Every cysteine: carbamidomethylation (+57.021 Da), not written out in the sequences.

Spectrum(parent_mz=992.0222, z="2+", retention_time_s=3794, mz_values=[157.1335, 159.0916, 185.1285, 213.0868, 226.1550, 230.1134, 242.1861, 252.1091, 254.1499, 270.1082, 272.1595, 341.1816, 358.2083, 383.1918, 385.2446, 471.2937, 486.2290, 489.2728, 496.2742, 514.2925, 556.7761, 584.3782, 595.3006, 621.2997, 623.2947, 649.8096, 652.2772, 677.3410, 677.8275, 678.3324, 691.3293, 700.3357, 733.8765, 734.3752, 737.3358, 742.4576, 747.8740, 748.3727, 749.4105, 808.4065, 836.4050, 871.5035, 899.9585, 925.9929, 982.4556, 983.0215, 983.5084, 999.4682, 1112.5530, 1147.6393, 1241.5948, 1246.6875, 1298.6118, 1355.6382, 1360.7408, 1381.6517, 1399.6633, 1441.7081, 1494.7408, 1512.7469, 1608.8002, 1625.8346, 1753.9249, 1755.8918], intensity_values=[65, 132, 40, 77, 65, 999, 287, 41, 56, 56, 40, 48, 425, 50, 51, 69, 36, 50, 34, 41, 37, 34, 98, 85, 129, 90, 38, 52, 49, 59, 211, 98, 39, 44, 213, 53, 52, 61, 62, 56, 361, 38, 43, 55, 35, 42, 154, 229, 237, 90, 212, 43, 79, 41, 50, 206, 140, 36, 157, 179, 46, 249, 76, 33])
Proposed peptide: ALWDHNVYLEGTLLKPN
Confidence: near certain, 99%
Elemental formula: C92H139N23O26
Theoretical neutral mass: 1982.0262 Da
Error: +1.9 ppm
Explained intensity: 89%
Bond coverage: 14 of 16
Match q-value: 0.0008
Measured neutral mass: 1982.030 Da
Residues the ladder does not order: A1-L2, W3-D4
Assignments: y2+ +PN = 230.1134; y3+ +K = 358.2083; y4+ +L = 471.2937; y5+ +L = 584.3782; y10+ = 1147.6393; y12+ +NV = 1360.7408; y13++ +H = 749.4105; y15++ +WD = 899.9585; b2+ +AL = 185.1285; b4+ +WD = 486.2290; b5+ +H = 623.2947; b6+ +N = 737.3358; b7+ +V = 836.4050; b8+ +Y = 999.4682; b9+ +L = 1112.5530; b9++ = 556.7761; b10+ +E = 1241.5948; b10++ = 621.2997; b11+ +G = 1298.6118; b11++ = 649.8096; b12+ +T = 1399.6633; b12++ = 700.3357; b13+ +L = 1512.7469; b14+ +L = 1625.8346; b15+ +K = 1753.9249; b16++ +P = 925.9929; y2-NH3+ = 213.0868; y3-NH3+ = 341.1816; b12-H2O+ = 1381.6517; b12-H2O++ = 691.3293; b13-H2O+ = 1494.7408; b13-H2O++ = 747.8740; b13-NH3++ = 748.3727; b14-NH3+ = 1608.8002; a2+ = 157.1335; a5+ = 595.3006; a7+ = 808.4065; parent-H2O++ = 983.0215; parent-NH3++ = 983.5084; internal-KP = 226.1550; internal-LK = 242.1861; internal-HN = 252.1091; internal-GTL-H2O = 254.1499; internal-GTL = 272.1595; internal-GTLL = 385.2446; immonium W = 159.0916

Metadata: Sample from Psylliodes chrysocephalus. The sample: material: whole body, adult females (pool of 4). The protease used was trypsin. Instrument: Q Exactive (fragmentation by HCD).